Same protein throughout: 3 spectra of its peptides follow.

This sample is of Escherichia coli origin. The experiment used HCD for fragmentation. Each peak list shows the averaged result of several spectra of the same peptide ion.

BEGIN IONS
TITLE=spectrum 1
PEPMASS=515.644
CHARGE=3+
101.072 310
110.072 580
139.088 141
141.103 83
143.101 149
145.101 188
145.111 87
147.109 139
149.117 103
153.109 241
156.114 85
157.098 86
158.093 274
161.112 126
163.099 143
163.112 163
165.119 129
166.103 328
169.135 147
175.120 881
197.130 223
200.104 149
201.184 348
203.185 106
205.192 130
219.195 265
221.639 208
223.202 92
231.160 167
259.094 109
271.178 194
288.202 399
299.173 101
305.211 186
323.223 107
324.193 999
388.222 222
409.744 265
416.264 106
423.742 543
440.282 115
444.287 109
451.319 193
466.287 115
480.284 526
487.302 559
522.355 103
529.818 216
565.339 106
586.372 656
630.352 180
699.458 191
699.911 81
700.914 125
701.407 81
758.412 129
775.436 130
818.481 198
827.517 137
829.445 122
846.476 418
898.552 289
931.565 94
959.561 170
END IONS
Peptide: (+304.21)-RADAGAIVAQLR (99%)
Fragment matches: 324.19 is b3 2+ | 175.12 is y1 | 586.37 is y5 | 487.30 is y4 | 423.74 is b6 2+ | 480.28 is b7 2+ | 846.48 is b6 | 288.20 is y2 | 101.07 is immonium Q | 898.55 is y9 | 158.09 is y1-NH3 | 388.22 is b5 2+ | 529.82 is b8 2+ | 818.48 is a6 | 271.18 is y2-NH3 | 699.46 is y6 | 305.21 is tag ion | 630.35 is b3-NH3 | 959.56 is b7 | 231.16 is b1 2+ | 200.10 is int AQ | 827.52 is y8 | 775.44 is b5 | 758.41 is b5-NH3 | 829.45 is b6-NH3 | 416.26 is y3 | 565.34 is b9 2+ | 299.17 is int VAQ | 931.57 is a7

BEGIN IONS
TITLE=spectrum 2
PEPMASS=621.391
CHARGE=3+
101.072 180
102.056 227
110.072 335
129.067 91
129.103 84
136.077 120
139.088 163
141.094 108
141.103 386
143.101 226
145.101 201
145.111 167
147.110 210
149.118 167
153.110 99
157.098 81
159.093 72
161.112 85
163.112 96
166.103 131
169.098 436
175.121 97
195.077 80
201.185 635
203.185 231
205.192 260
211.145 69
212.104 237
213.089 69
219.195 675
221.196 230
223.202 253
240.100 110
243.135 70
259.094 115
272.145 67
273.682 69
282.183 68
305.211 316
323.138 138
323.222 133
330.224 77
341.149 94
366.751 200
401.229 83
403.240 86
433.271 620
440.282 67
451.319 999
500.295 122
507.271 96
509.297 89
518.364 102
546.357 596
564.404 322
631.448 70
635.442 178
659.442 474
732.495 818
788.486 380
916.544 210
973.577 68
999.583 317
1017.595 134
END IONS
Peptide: (+304.21)-QLLEQTLPAIK(+304.21) (99%)
Fragment matches: 451.32 is y1 | 732.50 is y4 | 433.27 is b1 | 546.36 is b2 | 659.44 is b3 | 788.49 is b4 | 564.40 is y2 | 999.58 is b6-H2O | 305.21 is tag ion | 102.06 is immonium E | 916.54 is b5 | 366.75 is y4 2+ | 101.07 is immonium Q | 635.44 is y3 | 1017.60 is b6 | 518.36 is a2 | 631.45 is a3 | 282.18 is int LPA

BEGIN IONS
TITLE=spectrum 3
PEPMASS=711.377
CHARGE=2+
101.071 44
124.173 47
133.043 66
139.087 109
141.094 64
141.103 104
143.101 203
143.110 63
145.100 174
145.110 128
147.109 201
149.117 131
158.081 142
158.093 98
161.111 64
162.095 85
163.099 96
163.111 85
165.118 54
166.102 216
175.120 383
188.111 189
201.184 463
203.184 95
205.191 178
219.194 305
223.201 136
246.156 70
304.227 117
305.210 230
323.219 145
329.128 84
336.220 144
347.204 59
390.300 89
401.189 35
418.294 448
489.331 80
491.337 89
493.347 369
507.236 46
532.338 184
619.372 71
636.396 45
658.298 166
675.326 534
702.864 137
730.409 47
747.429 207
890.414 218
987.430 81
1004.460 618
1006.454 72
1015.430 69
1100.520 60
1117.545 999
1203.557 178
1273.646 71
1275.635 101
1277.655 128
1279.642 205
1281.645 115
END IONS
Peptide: (+304.21)-LNSQPAC(+57.02)TAR (99%)
Fragment matches: 1004.46 is y9 | 675.33 is y6 | 418.29 is b1 | 175.12 is y1 | 305.21 is tag ion | 890.41 is y8 | 747.43 is b4 | 532.34 is b2 | 658.30 is y6-NH3 | 702.86 is parent-NH3 2+ | 158.09 is y1-NH3 | 390.30 is a1 | 329.13 is int PAC(+57.02) | 987.43 is y9-NH3 | 619.37 is b3 | 246.16 is y2 | 133.04 is immonium C(cam) | 347.20 is y3 | 730.41 is b4-NH3 | 507.24 is y4 | 101.07 is immonium Q

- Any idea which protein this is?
  Bifunctional polymyxin resistance protein ArnA (arnA, P77398).

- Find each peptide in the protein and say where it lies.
  RADAGAIVAQLR (138-149), QLLEQTLPAIK (171-181), LNSQPACTAR (304-313).

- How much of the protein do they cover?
  33 of 660 amino acid residues (5%).